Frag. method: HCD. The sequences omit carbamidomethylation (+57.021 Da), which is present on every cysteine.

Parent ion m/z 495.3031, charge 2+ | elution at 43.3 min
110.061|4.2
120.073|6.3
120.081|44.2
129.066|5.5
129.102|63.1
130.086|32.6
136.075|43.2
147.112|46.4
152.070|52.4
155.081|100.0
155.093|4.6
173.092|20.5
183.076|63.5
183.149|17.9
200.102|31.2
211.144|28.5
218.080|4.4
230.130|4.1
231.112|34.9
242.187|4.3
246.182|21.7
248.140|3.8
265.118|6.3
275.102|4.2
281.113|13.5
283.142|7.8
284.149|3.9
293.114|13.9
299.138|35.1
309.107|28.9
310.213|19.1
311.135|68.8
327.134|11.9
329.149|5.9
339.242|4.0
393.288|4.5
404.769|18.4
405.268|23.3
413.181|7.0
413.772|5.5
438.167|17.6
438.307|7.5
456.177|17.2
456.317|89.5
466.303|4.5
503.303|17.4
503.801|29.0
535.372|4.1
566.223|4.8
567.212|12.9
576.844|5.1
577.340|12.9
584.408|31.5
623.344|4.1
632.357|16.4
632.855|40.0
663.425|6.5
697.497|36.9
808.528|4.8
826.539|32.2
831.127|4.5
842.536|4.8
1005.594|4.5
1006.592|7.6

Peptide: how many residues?
It has 8 residues.

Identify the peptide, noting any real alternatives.
YEIKPLVK
Confidence in the match: 0.99
Other candidates: none found

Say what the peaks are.
ion	m/z
y(1)-18	129.102
y(1)-17	130.086
immonium Y	136.075
y(1)	147.112
y(2)	246.182
a(2)	265.118
b(2)-18	275.102
b(2)	293.114
internal PLV	310.213
y(7)-18^2	404.769
y(7)^2	413.772
y(4)-18	438.307
y(4)	456.317
y(5)	584.408
y(6)	697.497
y(7)-18	808.528
y(7)	826.539

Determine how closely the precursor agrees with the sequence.
We calculate m/z 495.3051, so the error is -4.1 ppm.

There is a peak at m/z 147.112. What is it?
That peak, m/z 147.112, is y(1): the last residue (K), charge 1+.

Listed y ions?
y1, y2, y4, y5, y6 and y7.